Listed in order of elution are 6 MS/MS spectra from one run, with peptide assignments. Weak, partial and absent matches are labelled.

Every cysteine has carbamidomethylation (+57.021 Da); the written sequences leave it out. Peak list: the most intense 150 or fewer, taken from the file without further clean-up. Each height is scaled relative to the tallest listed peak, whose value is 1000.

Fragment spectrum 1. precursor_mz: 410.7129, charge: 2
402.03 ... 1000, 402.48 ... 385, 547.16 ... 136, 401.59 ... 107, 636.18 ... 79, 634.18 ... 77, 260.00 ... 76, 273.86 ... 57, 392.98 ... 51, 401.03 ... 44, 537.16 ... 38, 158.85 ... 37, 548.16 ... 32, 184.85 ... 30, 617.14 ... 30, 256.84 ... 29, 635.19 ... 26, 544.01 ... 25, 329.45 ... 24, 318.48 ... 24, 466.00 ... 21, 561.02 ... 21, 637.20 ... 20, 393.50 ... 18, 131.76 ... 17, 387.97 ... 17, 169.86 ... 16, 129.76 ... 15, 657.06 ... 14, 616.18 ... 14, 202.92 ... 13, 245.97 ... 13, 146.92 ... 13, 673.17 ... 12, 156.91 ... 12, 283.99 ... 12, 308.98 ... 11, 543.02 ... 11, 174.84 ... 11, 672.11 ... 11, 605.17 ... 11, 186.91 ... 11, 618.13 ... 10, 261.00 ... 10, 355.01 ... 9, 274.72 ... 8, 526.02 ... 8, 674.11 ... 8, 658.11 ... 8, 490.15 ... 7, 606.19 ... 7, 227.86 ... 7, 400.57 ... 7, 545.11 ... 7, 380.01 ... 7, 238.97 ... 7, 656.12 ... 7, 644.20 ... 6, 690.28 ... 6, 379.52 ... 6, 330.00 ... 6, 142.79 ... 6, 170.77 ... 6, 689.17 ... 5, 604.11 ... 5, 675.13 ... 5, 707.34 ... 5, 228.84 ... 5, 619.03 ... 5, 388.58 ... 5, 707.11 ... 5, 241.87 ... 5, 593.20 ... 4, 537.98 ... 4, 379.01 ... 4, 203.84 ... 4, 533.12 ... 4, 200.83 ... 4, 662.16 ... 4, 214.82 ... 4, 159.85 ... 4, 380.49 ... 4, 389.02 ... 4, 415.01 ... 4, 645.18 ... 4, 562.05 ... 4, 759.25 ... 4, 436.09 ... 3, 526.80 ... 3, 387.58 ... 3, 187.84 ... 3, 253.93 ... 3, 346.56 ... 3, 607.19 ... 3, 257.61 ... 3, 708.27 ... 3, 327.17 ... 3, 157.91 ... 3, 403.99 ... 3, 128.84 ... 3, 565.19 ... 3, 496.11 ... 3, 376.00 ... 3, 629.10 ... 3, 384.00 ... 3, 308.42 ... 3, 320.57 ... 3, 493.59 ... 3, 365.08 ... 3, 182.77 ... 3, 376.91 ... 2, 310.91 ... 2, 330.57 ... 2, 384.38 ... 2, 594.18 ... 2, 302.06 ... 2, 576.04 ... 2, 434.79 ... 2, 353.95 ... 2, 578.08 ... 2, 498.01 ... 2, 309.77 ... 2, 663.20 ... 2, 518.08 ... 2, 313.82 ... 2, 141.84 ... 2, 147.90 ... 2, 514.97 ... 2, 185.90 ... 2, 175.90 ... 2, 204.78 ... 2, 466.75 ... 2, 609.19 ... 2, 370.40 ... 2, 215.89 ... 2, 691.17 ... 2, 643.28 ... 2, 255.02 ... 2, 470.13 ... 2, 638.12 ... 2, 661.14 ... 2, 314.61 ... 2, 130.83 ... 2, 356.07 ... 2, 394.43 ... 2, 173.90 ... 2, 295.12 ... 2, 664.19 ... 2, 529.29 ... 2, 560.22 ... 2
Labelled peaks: none
Suggested sequence: no peptide assigned
Measured neutral mass: 819.411 Da

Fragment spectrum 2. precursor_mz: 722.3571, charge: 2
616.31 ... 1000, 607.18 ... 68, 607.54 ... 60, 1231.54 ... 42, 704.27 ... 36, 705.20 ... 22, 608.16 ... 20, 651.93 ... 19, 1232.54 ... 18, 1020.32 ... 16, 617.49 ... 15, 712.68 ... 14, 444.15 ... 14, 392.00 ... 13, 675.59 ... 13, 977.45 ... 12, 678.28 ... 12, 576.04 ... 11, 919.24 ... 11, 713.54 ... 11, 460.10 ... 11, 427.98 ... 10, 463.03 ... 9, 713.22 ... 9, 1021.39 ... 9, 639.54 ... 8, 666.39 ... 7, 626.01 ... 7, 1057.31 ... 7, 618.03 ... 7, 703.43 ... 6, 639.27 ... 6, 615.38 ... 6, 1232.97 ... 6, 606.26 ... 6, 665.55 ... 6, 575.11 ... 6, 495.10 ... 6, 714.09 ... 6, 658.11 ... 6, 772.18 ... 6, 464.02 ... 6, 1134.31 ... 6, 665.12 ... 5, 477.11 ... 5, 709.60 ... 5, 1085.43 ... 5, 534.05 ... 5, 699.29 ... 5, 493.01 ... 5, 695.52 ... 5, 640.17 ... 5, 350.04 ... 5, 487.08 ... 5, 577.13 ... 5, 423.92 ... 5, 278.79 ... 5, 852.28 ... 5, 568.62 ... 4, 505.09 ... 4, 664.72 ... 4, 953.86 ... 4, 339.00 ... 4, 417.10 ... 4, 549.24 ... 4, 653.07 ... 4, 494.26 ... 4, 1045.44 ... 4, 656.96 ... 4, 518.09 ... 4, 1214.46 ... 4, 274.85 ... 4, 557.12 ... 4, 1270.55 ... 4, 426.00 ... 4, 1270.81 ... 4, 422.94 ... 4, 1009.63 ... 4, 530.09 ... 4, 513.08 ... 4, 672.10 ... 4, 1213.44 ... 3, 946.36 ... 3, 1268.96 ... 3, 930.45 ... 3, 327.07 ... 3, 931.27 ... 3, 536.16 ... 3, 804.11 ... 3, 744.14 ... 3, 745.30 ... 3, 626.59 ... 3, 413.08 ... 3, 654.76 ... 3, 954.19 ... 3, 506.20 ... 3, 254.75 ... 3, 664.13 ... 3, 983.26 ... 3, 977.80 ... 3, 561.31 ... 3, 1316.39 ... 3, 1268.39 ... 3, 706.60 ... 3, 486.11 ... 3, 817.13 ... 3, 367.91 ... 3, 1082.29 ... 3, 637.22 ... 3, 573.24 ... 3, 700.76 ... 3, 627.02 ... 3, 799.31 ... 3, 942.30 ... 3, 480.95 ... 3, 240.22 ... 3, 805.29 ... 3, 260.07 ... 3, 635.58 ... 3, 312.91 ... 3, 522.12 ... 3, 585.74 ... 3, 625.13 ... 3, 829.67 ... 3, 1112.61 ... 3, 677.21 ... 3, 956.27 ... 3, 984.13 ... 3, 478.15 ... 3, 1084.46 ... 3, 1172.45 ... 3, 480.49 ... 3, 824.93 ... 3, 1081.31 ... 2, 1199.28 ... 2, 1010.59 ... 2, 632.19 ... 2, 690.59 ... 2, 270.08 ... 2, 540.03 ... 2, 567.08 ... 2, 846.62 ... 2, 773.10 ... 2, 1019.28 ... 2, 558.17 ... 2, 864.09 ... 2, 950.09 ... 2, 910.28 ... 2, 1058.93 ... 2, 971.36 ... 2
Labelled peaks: 1231.54 y(11), 616.31 y(11)^2, 607.18 y(11)-H2O^2, 1232.54 y(11) iso1
Suggested sequence: LVPNTDTQDGIDR (prob. 0.85)
Mods: none
Elemental formula: C59H98N18O24
Bond coverage: 1 of 12
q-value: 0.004
Measured neutral mass: 1442.700 Da
Residues whose order the peaks leave open: L1-V2, P3-R13

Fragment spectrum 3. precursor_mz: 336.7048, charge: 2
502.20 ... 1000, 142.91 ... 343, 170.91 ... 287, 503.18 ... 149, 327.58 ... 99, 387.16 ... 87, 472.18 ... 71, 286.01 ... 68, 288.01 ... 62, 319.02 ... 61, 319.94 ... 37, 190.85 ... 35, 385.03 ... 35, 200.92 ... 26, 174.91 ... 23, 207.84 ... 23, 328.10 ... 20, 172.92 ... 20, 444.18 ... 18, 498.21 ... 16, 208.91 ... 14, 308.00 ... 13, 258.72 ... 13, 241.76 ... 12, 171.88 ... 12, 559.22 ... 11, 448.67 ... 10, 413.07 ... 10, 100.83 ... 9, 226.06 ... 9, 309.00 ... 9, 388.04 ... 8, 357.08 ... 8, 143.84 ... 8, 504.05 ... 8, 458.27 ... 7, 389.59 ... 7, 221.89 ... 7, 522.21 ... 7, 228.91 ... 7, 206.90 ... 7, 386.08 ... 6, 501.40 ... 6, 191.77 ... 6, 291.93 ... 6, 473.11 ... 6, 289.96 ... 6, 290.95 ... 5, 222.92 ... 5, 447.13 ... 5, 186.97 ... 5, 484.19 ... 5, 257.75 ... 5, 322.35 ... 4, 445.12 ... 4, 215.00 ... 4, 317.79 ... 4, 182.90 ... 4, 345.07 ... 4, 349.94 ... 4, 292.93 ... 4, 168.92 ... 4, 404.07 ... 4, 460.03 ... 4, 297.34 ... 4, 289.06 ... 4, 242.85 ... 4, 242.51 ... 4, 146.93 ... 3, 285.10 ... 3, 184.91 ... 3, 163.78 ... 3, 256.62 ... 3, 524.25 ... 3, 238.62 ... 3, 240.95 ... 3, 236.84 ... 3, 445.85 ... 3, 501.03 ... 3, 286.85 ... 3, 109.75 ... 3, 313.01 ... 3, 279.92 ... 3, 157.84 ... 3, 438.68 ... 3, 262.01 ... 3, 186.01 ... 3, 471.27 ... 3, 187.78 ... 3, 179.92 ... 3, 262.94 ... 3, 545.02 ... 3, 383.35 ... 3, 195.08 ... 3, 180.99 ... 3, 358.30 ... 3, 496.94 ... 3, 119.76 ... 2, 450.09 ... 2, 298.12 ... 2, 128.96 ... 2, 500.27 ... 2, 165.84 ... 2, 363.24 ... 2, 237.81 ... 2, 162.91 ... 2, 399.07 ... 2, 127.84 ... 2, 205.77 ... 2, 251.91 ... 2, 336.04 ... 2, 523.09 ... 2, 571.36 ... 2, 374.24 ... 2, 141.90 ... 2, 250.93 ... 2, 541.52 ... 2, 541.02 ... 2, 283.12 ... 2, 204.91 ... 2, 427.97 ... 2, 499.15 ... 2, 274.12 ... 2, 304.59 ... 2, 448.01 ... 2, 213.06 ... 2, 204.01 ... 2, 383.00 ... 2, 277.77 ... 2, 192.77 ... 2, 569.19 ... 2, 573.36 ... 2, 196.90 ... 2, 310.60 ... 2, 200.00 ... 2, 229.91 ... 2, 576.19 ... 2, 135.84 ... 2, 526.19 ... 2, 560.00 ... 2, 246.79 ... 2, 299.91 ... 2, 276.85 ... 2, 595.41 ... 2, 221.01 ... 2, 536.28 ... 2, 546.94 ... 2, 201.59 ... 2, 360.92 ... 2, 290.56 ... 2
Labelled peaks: none
Suggested sequence: no reliable match
Measured neutral mass: 671.395 Da

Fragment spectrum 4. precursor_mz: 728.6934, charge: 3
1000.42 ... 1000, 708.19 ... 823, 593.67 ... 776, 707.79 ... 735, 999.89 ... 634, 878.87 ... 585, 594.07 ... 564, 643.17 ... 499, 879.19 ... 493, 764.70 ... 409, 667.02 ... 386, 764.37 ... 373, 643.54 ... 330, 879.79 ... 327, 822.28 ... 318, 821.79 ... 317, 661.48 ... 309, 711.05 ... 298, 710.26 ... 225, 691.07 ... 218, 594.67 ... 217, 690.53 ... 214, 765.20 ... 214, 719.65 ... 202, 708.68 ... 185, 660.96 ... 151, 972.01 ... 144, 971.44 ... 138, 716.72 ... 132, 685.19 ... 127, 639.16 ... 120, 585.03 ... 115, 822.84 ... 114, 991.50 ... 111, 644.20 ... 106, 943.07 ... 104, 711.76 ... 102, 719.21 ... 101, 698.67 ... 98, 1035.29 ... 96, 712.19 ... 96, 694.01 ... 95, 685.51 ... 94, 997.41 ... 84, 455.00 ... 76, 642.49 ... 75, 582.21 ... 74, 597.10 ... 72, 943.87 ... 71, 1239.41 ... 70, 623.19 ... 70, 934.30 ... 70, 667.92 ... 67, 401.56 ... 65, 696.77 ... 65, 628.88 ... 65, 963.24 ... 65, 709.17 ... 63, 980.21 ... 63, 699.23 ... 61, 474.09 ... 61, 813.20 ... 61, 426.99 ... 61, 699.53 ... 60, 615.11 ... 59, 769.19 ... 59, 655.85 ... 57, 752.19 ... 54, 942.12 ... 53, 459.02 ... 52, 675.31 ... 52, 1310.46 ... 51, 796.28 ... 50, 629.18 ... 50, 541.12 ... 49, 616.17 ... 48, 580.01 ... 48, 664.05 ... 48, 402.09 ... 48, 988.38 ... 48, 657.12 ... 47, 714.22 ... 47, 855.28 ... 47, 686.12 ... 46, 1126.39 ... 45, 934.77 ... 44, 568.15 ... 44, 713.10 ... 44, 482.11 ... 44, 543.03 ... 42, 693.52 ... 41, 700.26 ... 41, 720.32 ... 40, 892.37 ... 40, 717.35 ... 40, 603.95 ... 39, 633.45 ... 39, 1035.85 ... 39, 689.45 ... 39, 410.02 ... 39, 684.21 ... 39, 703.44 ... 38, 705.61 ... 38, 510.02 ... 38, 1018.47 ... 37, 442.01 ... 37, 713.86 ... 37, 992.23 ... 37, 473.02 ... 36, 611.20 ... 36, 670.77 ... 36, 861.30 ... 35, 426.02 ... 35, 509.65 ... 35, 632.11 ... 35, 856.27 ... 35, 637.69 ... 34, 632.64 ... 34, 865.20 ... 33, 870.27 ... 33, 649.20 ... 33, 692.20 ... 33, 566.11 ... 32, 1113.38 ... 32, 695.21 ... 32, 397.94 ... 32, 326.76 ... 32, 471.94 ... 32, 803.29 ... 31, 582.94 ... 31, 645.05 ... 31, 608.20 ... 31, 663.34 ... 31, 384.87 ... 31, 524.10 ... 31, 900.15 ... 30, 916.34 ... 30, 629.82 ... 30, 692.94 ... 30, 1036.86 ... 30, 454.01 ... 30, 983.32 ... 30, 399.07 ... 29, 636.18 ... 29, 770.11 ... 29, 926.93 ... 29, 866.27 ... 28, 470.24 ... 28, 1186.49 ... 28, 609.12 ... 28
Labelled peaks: none
Suggested sequence: no confident match
Measured neutral mass: 2183.058 Da

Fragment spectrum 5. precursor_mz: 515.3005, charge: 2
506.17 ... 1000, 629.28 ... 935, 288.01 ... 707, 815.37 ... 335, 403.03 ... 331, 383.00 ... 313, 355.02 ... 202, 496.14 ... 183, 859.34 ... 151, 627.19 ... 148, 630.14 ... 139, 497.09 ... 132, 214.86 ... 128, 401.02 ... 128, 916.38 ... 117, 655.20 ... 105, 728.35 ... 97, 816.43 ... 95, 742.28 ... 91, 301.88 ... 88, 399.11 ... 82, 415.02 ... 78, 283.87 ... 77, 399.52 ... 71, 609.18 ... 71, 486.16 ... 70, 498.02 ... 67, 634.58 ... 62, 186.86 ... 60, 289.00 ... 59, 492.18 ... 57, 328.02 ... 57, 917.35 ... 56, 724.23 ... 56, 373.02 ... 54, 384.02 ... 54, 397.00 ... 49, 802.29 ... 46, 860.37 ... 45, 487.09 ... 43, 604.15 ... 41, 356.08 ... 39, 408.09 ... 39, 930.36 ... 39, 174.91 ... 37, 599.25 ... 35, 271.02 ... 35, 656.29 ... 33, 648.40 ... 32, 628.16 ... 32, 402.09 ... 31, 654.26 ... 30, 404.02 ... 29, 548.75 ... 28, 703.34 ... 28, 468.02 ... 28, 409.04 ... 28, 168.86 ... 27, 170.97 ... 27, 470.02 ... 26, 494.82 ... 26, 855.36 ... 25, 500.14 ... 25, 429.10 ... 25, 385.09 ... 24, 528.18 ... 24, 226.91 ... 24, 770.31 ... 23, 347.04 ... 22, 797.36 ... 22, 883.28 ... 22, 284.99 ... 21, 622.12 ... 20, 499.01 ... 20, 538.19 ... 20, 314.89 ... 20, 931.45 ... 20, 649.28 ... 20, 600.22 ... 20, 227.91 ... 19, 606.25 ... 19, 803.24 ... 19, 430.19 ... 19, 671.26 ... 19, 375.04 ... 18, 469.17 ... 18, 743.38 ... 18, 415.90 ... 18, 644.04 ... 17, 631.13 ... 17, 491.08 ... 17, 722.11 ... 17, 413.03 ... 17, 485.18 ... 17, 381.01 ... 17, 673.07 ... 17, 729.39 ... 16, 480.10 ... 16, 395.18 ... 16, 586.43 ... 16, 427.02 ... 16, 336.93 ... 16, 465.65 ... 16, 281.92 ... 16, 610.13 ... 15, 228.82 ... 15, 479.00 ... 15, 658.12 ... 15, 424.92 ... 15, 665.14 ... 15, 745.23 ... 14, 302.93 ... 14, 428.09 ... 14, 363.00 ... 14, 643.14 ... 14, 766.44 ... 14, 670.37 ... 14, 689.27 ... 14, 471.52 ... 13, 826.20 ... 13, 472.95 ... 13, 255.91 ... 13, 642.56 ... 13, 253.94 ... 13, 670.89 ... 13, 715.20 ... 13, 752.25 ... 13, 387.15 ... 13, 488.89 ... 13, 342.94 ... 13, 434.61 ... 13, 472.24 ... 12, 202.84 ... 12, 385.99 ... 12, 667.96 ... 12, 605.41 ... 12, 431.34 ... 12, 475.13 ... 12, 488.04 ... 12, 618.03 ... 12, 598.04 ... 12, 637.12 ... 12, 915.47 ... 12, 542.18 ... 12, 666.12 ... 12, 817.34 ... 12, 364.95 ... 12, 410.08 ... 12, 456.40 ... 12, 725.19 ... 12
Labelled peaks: 174.91 y(1) +R, 288.01 y(2) +L, 403.03 y(3) +D, 629.28 y(5) +LI, 728.35 y(6) +V, 815.37 y(7) +S, 930.36 y(8) +D, 214.86 b(2) +VD, 301.88 b(3) +S, 401.02 b(4) +V, 627.19 b(6) +LI, 742.28 b(7) +D, 855.36 b(8) +L, 271.02 y(2)-NH3, 797.36 y(7)-H2O, 399.11 y(7)-H2O^2, 283.87 b(3)-H2O, 383.00 b(4)-H2O, 496.14 b(5)-H2O, 609.18 b(6)-H2O, 724.23 b(7)-H2O, 186.86 a(2), 373.02 a(4), 486.16 a(5), 599.25 a(6), 506.17 prec-H2O^2, 384.02 b(4)-H2O iso1, 402.09 b(4) iso1, 404.02 y(3) iso1, 610.13 b(6)-H2O iso1, 628.16 b(6) iso1, 630.14 y(5) iso1, 725.19 b(7)-H2O iso1, 729.39 y(6) iso1, 743.38 b(7) iso1, 816.43 y(7) iso1, 931.45 y(8) iso1
Suggested sequence: VDSVLIDLR (prob. 0.85)
Mods: none
Elemental formula: C45H80N12O15
Bond coverage: 7 of 8
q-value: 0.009
Measured neutral mass: 1028.586 Da
Residues whose order the peaks leave open: none

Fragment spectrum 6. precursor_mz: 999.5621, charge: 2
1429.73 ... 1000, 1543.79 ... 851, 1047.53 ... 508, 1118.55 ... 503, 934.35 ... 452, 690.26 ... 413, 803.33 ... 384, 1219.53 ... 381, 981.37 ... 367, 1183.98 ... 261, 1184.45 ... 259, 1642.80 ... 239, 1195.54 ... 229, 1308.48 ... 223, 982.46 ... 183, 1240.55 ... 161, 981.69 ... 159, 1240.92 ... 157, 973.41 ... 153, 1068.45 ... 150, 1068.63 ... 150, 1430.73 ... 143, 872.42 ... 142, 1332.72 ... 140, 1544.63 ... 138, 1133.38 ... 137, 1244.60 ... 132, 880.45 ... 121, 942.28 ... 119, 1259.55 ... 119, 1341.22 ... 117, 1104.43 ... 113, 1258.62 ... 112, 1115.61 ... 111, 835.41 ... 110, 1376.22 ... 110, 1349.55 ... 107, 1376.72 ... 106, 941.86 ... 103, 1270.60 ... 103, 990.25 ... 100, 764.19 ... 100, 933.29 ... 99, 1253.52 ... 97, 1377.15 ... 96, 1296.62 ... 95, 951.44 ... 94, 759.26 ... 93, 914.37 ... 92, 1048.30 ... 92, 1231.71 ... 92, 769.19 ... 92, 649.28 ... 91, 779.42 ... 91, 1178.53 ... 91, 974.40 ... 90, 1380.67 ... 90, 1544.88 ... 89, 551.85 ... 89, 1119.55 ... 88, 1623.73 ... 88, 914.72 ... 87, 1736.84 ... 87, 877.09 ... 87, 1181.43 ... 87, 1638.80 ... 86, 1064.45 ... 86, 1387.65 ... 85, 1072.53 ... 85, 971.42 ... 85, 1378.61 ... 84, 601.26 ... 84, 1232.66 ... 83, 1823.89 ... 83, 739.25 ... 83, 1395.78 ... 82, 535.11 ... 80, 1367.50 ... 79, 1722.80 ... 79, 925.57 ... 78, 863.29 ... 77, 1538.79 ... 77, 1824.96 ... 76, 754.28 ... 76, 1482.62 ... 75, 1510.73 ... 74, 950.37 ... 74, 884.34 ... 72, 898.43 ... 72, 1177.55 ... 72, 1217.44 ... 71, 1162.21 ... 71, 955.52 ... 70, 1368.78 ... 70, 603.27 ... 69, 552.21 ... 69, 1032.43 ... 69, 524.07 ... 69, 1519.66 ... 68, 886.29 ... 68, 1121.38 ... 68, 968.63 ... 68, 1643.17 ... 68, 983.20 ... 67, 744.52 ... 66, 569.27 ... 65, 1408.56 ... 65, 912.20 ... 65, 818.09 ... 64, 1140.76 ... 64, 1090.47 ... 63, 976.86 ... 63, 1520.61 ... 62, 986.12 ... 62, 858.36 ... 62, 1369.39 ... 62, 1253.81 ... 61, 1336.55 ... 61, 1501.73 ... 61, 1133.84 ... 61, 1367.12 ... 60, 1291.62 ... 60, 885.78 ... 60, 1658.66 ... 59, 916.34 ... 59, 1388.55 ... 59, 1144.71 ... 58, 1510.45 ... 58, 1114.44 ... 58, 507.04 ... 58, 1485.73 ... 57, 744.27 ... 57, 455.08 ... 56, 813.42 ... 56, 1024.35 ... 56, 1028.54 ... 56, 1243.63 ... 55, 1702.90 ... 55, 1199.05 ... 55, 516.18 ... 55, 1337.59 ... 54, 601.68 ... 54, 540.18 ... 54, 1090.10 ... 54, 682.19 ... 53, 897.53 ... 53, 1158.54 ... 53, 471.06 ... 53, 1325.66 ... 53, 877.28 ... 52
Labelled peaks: none
Suggested sequence: no reliable match
Measured neutral mass: 1997.110 Da

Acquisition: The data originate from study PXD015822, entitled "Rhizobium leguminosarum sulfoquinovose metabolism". Species: Rhizobium cf. leguminosarum. Recorded for this sample: material: whole cell lysate; treatment: sulfoquinovose. The protease used was trypsin. Measured on LTQ Orbitrap Elite (CID). The fragment scans are low resolution (about ±0.5 m/z).